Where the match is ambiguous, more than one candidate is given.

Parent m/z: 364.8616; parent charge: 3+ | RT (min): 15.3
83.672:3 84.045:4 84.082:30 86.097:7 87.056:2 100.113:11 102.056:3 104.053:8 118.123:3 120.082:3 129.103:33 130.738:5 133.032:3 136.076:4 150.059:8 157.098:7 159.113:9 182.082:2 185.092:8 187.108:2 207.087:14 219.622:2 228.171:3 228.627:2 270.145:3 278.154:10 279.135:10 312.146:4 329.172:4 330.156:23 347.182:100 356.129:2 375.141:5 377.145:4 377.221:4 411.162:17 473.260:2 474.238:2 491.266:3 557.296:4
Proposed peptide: KKDETNVKM (prob. 99%)
Modifications: none
Mass error: -1.4 ppm
Explained intensity: 29%
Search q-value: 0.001
Neutral mass: 1091.563 Da
Residues whose order the peaks leave open: D3-T5
Fragment ions:
83.672 3 unassigned
84.045 4 E-H2O immonium
84.082 30 K-NH3 immonium
86.097 7 unassigned
87.056 2 N immonium
100.113 11 unassigned
102.056 3 E immonium
104.053 8 M immonium
118.123 3 unassigned
120.082 3 unassigned
129.103 33 b2(2+)
130.738 5 unassigned
133.032 3 unassigned
136.076 4 unassigned
150.059 8 y1
157.098 7 unassigned
159.113 9 unassigned
182.082 2 unassigned
185.092 8 unassigned
187.108 2 unassigned
207.087 14 unassigned
219.622 2 unassigned
228.171 3 unassigned
228.627 2 unassigned
270.145 3 unassigned
278.154 10 y2
279.135 10 unassigned
312.146 4 unassigned
329.172 4 unassigned
330.156 23 unassigned
347.182 100 unassigned
356.129 2 unassigned
375.141 5 unassigned
377.145 4 unassigned
377.221 4 y3
411.162 17 unassigned
473.260 2 unassigned
474.238 2 y4-NH3
491.266 3 y4
557.296 4 unassigned

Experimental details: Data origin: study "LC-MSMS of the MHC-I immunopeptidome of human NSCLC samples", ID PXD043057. Organism(s): Homo sapiens. Sample details: material: lung tumor tissue; clinical group: non-small cell lung carcinoma; extract: MHC class I immunoprecipitation (W6/32), eluted peptides. Keep in mind that nobody digested this sample with a protease before measuring it. The mass spectrometer was orbitrap.